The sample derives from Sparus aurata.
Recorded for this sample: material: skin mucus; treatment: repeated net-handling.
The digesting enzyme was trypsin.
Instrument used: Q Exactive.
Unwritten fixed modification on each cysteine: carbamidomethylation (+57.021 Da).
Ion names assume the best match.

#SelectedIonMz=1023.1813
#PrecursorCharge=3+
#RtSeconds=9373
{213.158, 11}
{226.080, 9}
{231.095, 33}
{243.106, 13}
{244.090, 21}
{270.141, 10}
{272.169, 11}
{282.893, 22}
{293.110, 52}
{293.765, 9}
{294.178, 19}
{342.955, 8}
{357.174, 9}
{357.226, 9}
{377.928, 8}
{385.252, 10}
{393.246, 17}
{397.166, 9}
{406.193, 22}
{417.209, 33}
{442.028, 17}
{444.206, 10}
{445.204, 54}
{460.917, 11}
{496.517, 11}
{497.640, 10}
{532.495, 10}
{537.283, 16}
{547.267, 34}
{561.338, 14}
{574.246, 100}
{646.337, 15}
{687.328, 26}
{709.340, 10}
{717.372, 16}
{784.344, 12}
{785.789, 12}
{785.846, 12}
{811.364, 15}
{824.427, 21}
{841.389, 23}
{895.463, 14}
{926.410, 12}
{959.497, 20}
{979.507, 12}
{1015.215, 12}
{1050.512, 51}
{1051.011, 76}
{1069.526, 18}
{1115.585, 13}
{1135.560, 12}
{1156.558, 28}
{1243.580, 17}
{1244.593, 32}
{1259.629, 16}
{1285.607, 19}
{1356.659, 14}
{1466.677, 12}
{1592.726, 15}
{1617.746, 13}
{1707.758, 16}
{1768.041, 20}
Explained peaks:
m/z 547.267: y(5)
m/z 646.337: y(6) +V
m/z 717.372: y(7) +A
m/z 959.497: y(9) +IE
m/z 1115.585: y(11) +GV
m/z 1259.629: y(13) +GS
m/z 1050.512: y(21)++
m/z 445.204: b(4)
m/z 574.246: b(5) +E
m/z 687.328: b(6) +L
m/z 417.209: a(4)
m/z 294.178: int(PPV)
m/z 357.174: int(EAVG)
m/z 393.246: int(PPVV)
m/z 406.193: int(LYE)
m/z 561.338: int(PAPPVV)
m/z 1051.011: y(21)++ isotope
Match: (pyro)-QGLYELLPAPPVVMGMEGSGVIEAVGEDVK (strong)
PTMs: cyclisation to pyroglutamate on the N-terminus
Chemical formula: C137H219N31O44S2
Monoisotopic mass: 3066.5294 Da
Precursor error: -2.4 ppm
Explained intensity: 44%
From protein: Vesicle amine transport 1 (VAT1, A0A671XSC5)
Order not shown by the fragments: Q1-Y4, L7-A9, P10-E17, G18-S19, G20-V21, I22-E23, G26-K30
Likely co-fragmented peptide: LLDGEGGGSISSSSLSSSSLSSSSASTVTSTTK/3 at m/z 1022.16, with y(5) 537.283, y(8) 824.427, y(9) 895.463, y(11) 1069.526, y(12) 1156.558